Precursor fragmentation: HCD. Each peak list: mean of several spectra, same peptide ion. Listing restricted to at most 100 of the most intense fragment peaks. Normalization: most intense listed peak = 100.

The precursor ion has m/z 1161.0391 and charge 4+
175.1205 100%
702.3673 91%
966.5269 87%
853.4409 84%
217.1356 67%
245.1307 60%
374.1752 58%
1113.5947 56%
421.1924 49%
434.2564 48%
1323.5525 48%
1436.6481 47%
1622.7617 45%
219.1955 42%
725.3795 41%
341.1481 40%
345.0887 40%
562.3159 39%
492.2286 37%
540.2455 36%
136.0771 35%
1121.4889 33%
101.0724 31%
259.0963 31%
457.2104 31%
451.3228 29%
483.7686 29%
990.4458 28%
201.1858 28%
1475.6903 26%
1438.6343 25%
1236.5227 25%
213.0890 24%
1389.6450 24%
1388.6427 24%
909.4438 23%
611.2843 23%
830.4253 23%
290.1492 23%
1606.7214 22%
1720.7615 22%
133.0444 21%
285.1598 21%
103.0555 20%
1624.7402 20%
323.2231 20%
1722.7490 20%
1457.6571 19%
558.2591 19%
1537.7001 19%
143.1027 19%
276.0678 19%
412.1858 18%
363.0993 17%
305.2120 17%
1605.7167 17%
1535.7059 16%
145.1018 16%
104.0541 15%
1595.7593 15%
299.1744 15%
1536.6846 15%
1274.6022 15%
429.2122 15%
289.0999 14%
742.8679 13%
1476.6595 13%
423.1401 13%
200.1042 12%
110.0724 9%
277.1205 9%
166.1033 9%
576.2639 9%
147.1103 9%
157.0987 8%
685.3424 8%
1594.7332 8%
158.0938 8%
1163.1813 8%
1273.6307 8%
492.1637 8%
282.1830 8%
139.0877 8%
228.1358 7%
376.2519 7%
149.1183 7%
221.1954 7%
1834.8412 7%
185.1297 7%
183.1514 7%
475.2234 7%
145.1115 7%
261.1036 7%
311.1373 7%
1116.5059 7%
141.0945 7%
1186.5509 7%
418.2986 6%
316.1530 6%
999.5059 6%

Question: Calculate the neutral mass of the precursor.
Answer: Taking the proton mass 1.00728 off the m/z and then multiplying by 4 gives 4640.127 Da.

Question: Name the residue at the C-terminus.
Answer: The residue is arginine (R).

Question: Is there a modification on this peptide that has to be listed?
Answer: Yes, this peptide carries an iTRAQ 8-plex tag on the N-terminus, carbamidomethylation on C7 and carbamidomethylation on C30.

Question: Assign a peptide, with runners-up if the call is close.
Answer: [iTRAQ8plex]-EQYQLFC[Carbamidomethyl]DSFPFETTPDQAQAINAVLSDMC[Carbamidomethyl]QPLAMDR, probability 99%

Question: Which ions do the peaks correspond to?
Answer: 101.0724 [imm(Q)], 104.0541 [imm(M)], 133.0444 [imm(C(cam))], 136.0771 [imm(Y)], 158.0938 [y1-17], 175.1205 [y1], 185.1297 [internal AI], 200.1042 [internal QA], 213.0890 [internal PD], 217.1356 [internal FP-28], 228.1358 [internal IN], 245.1307 [internal FP], 261.1036 [internal C[Carbamidomethyl]Q-28], 276.0678 [internal C[Carbamidomethyl]D], 277.1205 [internal FE], 282.1830 [internal PLA], 285.1598 [internal NAV], 289.0999 [internal C[Carbamidomethyl]Q], 290.1492 [y2], 299.1744 [internal AIN], 305.2120 [whole tag], 316.1530 [internal LSD], 341.1481 [internal PDQ], 345.0887 [internal C[Carbamidomethyl]DS-18], 363.0993 [internal C[Carbamidomethyl]DS], 374.1752 [internal PFE], 412.1858 [internal PDQA], 421.1924 [y3], 423.1401 [internal FC[Carbamidomethyl]D], 434.2564 [b1], 475.2234 [internal PFET], 492.2286 [y4], 540.2455 [internal PDQAQ], 562.3159 [b2], 576.2639 [internal PFETT], 611.2843 [internal PDQAQA], 685.3424 [y6-17], 702.3673 [y6], 725.3795 [b3], 830.4253 [y7], 853.4409 [b4], 966.5269 [b5], 990.4458 [y8], 1113.5947 [b6], 1121.4889 [y9], 1236.5227 [y10], 1273.6307 [b7], 1323.5525 [y11], 1388.6427 [b8], 1389.6450 [b8 M+1], 1436.6481 [y12], 1457.6571 [b9-18], 1475.6903 [b9], 1535.7059 [y13], 1536.6846 [y13 M+1], 1537.7001 [y13 M+2], 1605.7167 [b10-17], 1606.7214 [y14], 1622.7617 [b10], 1720.7615 [y15]

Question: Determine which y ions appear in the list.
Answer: y1, y2, y3, y4, y6, y7, y8, y9, y10, y11, y12, y13, y14 and y15.

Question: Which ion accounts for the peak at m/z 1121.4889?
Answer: The signal at m/z 1121.4889 corresponds to y9, namely the last 9 residues (MCQPLAMDR), charge 1+.

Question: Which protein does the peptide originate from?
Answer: Transcription-repair-coupling factor (mfd, P30958), residues 588 to 624.

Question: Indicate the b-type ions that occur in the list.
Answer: b1, b2, b3, b4, b5, b6, b7, b8, b9 and b10.